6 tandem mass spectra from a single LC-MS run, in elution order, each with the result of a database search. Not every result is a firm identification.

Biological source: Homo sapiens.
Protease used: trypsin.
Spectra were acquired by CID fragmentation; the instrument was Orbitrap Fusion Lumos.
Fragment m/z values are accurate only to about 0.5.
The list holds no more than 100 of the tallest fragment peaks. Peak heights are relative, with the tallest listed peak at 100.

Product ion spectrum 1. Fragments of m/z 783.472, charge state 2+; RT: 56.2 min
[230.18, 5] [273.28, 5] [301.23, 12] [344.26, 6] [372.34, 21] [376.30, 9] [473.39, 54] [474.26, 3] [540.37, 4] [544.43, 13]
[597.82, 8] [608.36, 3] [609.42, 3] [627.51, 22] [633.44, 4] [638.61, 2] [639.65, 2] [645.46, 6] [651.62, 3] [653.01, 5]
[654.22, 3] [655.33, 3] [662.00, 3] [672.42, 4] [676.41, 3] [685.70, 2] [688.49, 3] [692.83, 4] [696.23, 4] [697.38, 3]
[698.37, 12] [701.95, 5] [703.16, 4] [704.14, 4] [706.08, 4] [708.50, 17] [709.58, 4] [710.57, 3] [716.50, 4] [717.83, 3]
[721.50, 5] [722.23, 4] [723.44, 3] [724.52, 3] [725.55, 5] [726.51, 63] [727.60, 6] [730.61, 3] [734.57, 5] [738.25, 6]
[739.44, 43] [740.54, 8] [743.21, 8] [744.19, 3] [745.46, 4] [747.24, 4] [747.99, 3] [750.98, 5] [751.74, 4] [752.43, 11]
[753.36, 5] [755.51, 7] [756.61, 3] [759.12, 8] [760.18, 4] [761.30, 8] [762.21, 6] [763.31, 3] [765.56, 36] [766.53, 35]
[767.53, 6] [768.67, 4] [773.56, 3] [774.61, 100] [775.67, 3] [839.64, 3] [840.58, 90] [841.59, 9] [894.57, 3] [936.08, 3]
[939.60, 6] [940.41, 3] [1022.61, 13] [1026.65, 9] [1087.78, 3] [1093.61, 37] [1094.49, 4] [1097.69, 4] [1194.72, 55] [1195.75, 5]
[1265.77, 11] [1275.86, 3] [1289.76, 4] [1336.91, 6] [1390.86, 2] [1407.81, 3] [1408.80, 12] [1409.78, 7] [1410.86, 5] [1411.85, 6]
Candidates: {"(+229.16)-AAPASVPAQAPK(+229.16)": "99%"}
Modified residues: a TMT 6/10/11-plex tag on the N-terminus and a TMT 6/10/11-plex tag on K12
Chemical formula: C65[13C]8H122N16[15N]2O19
Protein match: Large ribosomal subunit protein eL29 (RPL29, P47914)
Protein's organism: Homo sapiens
Measured neutral mass: 1564.929 Da
Residues whose order the peaks leave open: P7-A8
Peak labels: a1 (273.28); b1 (301.23); a2 (344.26); b2 (372.34); y1 (376.30); y2 (473.39); y2 13C (474.26); b4 (540.37); y3 (544.43); b5-H2O (609.42); b5 (627.51); y11²⁺ (633.44); y4 (672.42); b6-H2O (708.50); b6-H2O 13C (709.58); y5-H2O (725.55); b6 (726.51); b6 13C (727.60); prec-H2O²⁺ (774.61); y6 (840.58); y6 13C (841.59); b8 (894.57); y7 (939.60); y7 13C (940.41); b9 (1022.61); y8 (1026.65); b10 (1093.61); b10 13C (1094.49); y9 (1097.69); y10 (1194.72); y10 13C (1195.75); y11 (1265.77)

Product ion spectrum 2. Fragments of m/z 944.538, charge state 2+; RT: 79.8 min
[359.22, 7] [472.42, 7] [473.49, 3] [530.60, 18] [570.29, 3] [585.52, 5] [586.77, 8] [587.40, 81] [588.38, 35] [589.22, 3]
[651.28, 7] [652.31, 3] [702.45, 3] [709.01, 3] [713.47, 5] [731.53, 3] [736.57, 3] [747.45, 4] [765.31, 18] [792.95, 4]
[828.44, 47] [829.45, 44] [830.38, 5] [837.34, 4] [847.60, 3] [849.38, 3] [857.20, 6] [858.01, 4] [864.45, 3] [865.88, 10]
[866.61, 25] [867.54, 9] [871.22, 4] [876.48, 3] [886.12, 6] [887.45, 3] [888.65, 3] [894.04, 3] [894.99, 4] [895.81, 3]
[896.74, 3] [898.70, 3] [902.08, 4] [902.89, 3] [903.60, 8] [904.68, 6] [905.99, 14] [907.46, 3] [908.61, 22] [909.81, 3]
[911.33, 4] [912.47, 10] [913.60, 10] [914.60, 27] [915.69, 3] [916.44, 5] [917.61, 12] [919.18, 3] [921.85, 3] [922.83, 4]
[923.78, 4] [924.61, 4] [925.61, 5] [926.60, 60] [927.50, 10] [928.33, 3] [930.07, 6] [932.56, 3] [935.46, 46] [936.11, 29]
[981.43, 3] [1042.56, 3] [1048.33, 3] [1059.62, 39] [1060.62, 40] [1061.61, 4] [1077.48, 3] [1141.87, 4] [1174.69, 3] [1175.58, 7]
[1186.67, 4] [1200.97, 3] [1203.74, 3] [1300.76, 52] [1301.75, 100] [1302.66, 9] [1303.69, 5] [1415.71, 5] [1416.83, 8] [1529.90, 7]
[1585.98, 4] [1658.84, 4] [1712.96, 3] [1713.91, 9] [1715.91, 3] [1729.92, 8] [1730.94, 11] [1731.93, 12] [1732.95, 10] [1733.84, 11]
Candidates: {"(+229.16)-EILQDK(+229.16)DGLNQR via the M+1 peak": "70%", "(+229.16)-EILQ(+0.98)DK(+229.16)DGLNQR": "25%"}
Deamidation and a 13C precursor both add about 1 Da.
Protein match: Nucleolar protein 6 (NOL6, Q9H6R4)
Protein's organism: Homo sapiens
Measured neutral mass: 1887.061 Da (M+1 peak)
Peak labels under the best match: b1 (359.22); b2 (472.42); y7²⁺ (530.60); y5-NH3 (570.29); b3 (585.52); y5 (587.40); y5 13C (588.38); y6 (702.45); b4 (713.47); y11²⁺ (765.31); b5 (828.44); prec-H2O²⁺ (935.46); y7-NH3 (1042.56); y7 (1059.62); y8 (1174.69); b7 (1300.76); y9 (1302.66); y9 13C (1303.69); y10 (1415.71); b11 (1712.96)

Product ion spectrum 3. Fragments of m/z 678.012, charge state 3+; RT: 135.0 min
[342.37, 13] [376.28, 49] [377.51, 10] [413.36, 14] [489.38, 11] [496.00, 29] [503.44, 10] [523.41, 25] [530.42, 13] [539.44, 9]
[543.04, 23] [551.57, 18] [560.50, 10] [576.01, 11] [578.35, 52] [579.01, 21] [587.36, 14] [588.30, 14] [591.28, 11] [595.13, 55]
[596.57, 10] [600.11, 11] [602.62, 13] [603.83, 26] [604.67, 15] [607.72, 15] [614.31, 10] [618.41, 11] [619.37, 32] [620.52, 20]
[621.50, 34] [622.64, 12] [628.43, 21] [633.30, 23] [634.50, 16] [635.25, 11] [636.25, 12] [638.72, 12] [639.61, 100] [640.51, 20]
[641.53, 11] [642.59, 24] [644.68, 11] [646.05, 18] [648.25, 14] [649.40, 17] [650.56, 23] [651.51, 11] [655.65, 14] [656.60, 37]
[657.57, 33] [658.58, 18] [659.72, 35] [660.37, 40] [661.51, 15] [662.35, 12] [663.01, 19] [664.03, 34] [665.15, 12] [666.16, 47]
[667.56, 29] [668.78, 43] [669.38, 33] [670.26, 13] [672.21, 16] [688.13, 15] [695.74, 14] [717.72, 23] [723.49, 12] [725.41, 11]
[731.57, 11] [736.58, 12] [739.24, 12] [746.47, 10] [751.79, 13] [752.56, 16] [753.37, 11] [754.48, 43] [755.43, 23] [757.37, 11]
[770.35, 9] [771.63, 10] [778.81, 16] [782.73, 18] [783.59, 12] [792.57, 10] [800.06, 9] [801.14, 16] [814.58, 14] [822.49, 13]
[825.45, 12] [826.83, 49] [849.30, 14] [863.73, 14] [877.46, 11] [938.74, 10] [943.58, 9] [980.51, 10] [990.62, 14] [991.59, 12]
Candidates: {"(+229.16)-EIEEFLSEAAC(+57.02)M(+15.99)K(+229.16) via the M+1 peak": "80%"}
Measured neutral mass: 2031.014 Da (M+1 peak)
Peak labels: y1 (376.28); b6²⁺ (496.00); y2 (523.41); b7²⁺ (539.44); b8-H2O²⁺ (595.13); b9²⁺ (639.61); b10-H2O²⁺ (666.16); y4 (754.48); y4 13C (755.43); y5 (825.45); b5 (877.46); b6 (990.62)

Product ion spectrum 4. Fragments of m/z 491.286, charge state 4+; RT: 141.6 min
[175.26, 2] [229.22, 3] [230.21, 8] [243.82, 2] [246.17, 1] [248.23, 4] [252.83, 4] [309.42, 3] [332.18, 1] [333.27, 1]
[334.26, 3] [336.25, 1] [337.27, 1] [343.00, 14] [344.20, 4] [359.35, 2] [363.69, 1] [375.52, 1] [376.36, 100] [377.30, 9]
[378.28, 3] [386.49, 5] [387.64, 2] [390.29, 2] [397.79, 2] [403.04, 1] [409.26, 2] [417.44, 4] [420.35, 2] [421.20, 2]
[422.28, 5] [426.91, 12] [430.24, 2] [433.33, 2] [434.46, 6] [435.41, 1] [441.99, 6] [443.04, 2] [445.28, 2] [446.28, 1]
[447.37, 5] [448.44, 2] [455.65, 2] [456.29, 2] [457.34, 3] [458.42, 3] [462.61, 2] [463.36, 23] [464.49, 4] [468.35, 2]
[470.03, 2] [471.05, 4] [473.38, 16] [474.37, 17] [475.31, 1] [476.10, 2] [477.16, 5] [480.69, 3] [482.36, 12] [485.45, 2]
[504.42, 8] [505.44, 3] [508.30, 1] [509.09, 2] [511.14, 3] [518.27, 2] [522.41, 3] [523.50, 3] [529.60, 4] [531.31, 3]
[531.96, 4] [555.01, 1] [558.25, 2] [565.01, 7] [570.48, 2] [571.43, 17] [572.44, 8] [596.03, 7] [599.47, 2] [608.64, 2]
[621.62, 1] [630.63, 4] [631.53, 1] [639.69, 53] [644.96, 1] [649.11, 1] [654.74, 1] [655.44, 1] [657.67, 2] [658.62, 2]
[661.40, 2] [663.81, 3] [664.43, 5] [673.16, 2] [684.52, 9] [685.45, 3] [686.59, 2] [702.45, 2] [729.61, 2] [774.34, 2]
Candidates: {"(+229.16)-LDIISEDISELQK(+229.16) via the M+1 peak": "99%"}
Modified residues: a TMT 6/10/11-plex tag on the N-terminus and a TMT 6/10/11-plex tag on K13
Chemical formula: C81[13C]8H151N17[15N]2O29
Protein match: Nucleoporin p54 (NUP54, Q7Z3B4)
Protein's organism: Homo sapiens
Measured neutral mass: 1961.115 Da (M+1 peak)
Residues whose order the peaks leave open: L1-D2, S5-L11
Peak labels: b4²⁺ (343.00); y1 (376.36); y1 13C (377.30); b2 (458.42); y2 (504.42); y2 13C (505.44); b3 (571.43); b3 13C (572.44); y9²⁺ (639.69); b4 (684.52); b4 13C (685.45)

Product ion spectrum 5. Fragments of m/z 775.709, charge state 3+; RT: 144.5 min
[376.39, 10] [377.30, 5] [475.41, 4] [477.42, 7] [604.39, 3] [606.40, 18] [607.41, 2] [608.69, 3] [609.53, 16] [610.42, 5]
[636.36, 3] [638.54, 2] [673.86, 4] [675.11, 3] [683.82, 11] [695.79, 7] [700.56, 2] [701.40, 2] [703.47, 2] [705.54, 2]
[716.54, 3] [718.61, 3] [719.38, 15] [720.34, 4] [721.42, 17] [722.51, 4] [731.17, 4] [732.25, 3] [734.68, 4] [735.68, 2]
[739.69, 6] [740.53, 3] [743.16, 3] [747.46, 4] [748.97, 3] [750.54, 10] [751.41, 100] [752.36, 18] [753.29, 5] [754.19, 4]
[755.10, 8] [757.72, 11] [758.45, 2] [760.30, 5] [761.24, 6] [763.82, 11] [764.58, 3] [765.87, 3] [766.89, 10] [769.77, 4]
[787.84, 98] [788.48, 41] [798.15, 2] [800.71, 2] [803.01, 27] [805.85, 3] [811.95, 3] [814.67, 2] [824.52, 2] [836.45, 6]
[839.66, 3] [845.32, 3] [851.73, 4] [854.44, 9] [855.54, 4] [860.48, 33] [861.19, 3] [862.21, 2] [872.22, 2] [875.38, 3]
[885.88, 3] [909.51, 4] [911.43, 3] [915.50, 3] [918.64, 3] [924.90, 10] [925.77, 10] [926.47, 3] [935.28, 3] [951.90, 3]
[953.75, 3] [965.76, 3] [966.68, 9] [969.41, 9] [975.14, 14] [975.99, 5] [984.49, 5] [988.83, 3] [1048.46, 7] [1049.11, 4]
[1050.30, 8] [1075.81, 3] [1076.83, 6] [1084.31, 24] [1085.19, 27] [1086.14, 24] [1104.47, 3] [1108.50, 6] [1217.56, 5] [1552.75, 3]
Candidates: none found
Measured neutral mass: 2324.105 Da

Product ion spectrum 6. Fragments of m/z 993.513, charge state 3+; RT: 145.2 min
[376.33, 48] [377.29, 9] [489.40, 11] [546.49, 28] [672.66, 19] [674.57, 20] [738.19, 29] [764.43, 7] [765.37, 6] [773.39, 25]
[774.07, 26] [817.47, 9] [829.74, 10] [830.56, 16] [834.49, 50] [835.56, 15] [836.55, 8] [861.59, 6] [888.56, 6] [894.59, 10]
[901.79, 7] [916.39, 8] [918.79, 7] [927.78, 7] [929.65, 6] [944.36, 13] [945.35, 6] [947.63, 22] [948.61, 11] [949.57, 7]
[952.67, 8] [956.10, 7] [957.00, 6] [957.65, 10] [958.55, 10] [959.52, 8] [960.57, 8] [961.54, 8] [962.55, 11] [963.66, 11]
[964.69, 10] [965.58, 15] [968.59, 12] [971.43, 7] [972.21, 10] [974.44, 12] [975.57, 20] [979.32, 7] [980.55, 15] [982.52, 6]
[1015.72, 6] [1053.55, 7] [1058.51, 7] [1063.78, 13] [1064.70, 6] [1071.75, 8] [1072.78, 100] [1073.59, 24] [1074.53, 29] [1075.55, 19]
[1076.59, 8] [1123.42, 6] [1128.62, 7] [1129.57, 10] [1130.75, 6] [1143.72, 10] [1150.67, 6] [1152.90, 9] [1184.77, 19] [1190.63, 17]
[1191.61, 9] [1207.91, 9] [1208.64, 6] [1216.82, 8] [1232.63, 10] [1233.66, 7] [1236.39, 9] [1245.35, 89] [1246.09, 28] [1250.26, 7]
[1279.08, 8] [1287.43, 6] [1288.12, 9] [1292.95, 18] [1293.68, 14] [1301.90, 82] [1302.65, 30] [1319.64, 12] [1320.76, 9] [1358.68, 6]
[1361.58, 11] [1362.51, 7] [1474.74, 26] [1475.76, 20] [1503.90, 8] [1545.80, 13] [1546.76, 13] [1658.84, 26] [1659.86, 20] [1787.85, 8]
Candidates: {"(+229.16)-WNTDNTLGTEIAIEDQIC(+57.02)QGLK(+229.16) via the M+1 peak": "65%", "(+229.16)-WNTDN(+0.98)TLGTEIAIEDQIC(+57.02)QGLK(+229.16)": "10%", "(+229.16)-WN(+0.98)TDNTLGTEIAIEDQIC(+57.02)QGLK(+229.16)": "10%"}
Protein match: Non-selective voltage-gated ion channel VDAC2 (VDAC2, P45880)
Protein's organism: Homo sapiens
Measured neutral mass: 2977.517 Da (M+1 peak)
Peak labels under the best match: y1 (376.33); y1 13C (377.29); y2 (489.40); y3 (546.49); y4 (674.57); b11²⁺ (738.19); b12-H2O²⁺ (764.43); b12²⁺ (773.39); y5-NH3 (817.47); y5 (834.49); y5 13C (835.56); b14²⁺ (894.59); y6-H2O (929.65); y6 (947.63); y6 13C (948.61); y15²⁺ (952.67); b6 (961.54); y7-NH3 (1058.51); b17-H2O²⁺ (1063.78); b17²⁺ (1072.78); b7 (1074.53); b18-H2O²⁺ (1143.72); b18²⁺ (1152.90); y8 (1190.63); y8 13C (1191.61); b19²⁺ (1216.82); b9 (1232.63); b9 13C (1233.66); b20²⁺ (1245.35); b21²⁺ (1301.90); y9 (1319.64); y9 13C (1320.76); b10 (1361.58); b10 13C (1362.51); b11 (1474.74); b11 13C (1475.76); y11 (1503.90); b12 (1545.80); b12 13C (1546.76); b13 (1658.84); b13 13C (1659.86); b14 (1787.85)